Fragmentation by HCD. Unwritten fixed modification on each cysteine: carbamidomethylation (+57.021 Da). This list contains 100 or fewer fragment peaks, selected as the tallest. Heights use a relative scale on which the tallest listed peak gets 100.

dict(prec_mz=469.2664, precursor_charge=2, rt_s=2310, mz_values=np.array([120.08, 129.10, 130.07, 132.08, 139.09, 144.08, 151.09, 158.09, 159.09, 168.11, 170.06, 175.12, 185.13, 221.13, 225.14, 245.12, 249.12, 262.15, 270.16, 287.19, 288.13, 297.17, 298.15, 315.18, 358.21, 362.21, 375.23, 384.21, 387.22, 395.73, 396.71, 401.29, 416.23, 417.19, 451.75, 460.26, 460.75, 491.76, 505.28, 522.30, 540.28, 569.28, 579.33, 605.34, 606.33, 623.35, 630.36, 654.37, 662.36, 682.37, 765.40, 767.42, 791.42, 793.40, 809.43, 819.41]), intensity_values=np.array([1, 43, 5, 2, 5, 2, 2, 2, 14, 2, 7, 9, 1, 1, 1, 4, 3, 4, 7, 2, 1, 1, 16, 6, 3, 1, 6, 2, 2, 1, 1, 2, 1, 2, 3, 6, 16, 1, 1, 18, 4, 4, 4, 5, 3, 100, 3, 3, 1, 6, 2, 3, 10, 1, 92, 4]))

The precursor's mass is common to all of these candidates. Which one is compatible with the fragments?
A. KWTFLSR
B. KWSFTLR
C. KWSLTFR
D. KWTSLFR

Answer: A
Matching b and y ions: 8 for A, 4 for B, 4 for C and 6 for D.

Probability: 0.99
Fragment matches: 175.12 (y1+), 262.15 (y2+), 375.23 (y3+), 522.30 (y4+), 623.35 (y5+), 809.43 (y6+), 315.18 (b2+), 416.23 (b3+), 158.09 (y1-NH3+), 245.12 (y2-NH3+), 358.21 (y3-NH3+), 505.28 (y4-NH3+), 605.34 (y5-H2O+), 791.42 (y6-H2O+), 396.71 (y6-NH3++), 297.17 (b2-H2O+), 298.15 (b2-NH3+), 287.19 (a2+), 460.26 (parent-H2O++), 460.75 (parent-NH3++), 221.13 (TF-CO internal), 249.12 (TF internal), 288.13 (WT internal), 362.21 (TFL internal), 120.08 (imm F), 159.09 (imm W)